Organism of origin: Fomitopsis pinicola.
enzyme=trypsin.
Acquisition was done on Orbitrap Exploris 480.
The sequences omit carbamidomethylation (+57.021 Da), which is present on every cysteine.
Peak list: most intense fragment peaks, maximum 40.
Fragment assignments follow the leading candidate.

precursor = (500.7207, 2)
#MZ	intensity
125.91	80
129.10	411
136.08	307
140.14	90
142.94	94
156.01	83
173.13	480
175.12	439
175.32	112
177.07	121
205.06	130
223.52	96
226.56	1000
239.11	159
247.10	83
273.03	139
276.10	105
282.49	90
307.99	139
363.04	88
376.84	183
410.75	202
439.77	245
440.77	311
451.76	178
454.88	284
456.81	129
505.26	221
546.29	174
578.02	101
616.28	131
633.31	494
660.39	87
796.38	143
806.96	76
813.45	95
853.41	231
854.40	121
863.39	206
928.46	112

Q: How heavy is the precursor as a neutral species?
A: The value is 999.427 Da, the product of (m/z − 1.00728) and 2.

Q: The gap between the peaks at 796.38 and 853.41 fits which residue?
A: The gap comes to 57.03. The residue that fits is glycine (G), residue mass 57.02.

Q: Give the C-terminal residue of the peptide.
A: Arginine, R.

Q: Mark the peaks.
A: 633.31 (y5); 175.12 (y1); 136.08 (immonium Y); 853.41 (y7); 505.26 (y4); 796.38 (y6); 616.28 (y5-17); 205.06 (b2); 177.07 (a2)

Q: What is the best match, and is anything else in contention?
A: M(+15.99)GYQCAVR - 99%

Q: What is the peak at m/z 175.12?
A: Peak at m/z 175.12, assigned y1: the last residue (R), charge 1+.

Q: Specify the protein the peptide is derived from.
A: Eukaryotic translation initiation factor 3 subunit I (TIF34, A0A165TTV4, Daedalea quercina), residues 116 to 123 (other genes whose proteins hold it: 1).

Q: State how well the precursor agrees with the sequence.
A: We calculate m/z 500.7206, so the error is +0.2 ppm.